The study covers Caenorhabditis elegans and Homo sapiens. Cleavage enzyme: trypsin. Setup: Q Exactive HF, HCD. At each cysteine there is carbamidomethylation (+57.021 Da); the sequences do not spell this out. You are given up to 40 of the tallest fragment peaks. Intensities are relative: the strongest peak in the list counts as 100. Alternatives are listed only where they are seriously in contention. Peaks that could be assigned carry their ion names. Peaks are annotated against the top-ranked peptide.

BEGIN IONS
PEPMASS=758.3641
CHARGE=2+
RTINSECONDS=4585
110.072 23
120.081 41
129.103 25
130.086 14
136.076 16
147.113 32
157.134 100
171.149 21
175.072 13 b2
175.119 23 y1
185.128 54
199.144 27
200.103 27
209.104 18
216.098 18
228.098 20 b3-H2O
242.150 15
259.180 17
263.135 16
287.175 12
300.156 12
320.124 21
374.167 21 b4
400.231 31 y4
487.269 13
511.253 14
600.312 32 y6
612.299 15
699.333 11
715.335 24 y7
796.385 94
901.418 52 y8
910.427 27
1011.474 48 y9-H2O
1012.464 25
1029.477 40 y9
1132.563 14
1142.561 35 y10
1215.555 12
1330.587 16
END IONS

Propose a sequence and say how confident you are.
SSAQLQWDAEGPAR (99%)

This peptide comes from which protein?
Pre-rRNA-processing protein pro-1 (pro-1, Q22006, Caenorhabditis elegans), residues 404 to 417.